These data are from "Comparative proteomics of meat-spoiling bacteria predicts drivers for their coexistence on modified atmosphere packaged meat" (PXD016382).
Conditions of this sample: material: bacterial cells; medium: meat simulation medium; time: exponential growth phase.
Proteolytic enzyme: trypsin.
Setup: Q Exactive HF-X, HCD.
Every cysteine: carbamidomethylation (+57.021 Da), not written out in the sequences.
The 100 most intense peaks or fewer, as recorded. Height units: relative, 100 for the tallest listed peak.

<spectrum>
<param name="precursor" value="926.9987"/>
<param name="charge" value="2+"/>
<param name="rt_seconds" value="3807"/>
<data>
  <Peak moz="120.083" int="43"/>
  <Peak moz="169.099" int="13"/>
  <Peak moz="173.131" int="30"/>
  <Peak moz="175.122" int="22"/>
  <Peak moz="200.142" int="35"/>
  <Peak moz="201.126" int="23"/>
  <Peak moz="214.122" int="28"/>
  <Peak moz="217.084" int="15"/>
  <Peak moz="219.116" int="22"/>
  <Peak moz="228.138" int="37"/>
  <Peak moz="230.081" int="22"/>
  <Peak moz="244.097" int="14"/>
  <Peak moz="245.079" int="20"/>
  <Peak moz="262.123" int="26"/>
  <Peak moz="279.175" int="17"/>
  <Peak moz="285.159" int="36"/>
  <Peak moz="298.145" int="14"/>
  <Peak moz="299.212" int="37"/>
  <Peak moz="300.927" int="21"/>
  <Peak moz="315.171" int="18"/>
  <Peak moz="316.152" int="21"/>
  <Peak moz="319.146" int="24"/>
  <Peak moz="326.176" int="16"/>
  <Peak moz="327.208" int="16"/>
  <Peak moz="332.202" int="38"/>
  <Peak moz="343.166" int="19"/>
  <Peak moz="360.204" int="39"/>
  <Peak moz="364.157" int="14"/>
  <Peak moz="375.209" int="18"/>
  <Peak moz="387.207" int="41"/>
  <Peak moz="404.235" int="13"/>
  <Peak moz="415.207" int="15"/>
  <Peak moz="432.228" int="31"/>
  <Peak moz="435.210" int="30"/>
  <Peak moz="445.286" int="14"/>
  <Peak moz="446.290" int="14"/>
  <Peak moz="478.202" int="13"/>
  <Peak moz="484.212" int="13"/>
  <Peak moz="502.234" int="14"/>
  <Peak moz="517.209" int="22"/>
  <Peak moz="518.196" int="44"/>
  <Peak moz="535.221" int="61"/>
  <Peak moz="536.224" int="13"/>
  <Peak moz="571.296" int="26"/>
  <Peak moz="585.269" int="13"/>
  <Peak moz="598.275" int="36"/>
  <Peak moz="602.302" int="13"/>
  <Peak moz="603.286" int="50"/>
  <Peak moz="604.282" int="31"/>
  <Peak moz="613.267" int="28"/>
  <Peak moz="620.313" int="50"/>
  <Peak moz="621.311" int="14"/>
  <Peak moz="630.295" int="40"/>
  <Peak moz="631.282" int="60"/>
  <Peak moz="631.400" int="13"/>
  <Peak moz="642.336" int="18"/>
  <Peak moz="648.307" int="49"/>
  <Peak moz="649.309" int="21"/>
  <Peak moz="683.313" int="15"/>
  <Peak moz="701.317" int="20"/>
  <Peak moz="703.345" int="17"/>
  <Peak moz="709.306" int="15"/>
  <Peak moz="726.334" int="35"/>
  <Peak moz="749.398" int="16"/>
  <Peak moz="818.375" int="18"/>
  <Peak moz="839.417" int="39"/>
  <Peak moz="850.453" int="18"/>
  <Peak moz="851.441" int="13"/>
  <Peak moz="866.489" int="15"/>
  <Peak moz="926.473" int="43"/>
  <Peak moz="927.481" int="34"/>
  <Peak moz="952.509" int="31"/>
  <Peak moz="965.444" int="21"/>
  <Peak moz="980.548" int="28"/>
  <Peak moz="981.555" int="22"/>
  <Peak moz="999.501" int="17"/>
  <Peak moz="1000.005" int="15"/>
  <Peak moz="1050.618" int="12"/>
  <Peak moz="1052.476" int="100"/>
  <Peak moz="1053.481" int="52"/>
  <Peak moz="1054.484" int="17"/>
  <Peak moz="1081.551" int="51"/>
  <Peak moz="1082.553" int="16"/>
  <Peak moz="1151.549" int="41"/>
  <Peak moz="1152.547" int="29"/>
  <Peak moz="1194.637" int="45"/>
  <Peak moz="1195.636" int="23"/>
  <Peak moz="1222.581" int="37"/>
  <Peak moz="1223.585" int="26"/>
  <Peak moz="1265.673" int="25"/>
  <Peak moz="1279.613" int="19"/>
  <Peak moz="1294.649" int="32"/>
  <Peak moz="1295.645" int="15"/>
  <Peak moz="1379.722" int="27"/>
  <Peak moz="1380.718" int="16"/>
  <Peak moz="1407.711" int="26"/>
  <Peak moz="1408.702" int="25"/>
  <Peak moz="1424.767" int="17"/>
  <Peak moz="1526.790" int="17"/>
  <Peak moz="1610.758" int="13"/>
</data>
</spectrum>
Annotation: 435.210: y3, 598.275: y4, 726.334: y5, 839.417: y6, 952.509: y7, 1081.551: y8, 1194.637: y9, 1265.673: y10, 1379.722: y11, 1526.790: y12, 214.122: b3, 327.208: b4, 709.306: y5-NH3, 571.296: b6-NH3, 642.336: b7-NH3, 299.212: a4, 228.138: GGL internal, 375.209: LFN internal, 432.228: GLFN internal, 120.083: F immonium, 1082.553: y8 iso1, 1195.636: y9 iso1, 1380.718: y11 iso1
Best hit: VGGLFNALEIIQYCQK
Confidence: 99%
Elemental formula: C84H133N21O24S
Mass error: +14.9 ppm
Bonds covered: 11 of 15
Species: Brochothrix thermosphacta
Measured neutral mass: 1851.983 Da
Stretches of unproven order: V1-G3, C14-K16
Likely also present: SLDEGQAVSFDVEDGQR, 2+, precursor 926.43. Ions: 175.122: y1, 201.126: b2, 316.152: b3, 360.204: y3, 604.282: y5, 701.317: b7, 703.345: y6, 818.375: y7, 965.444: y8, 1052.476: y9, 1151.549: y10, 1222.581: y11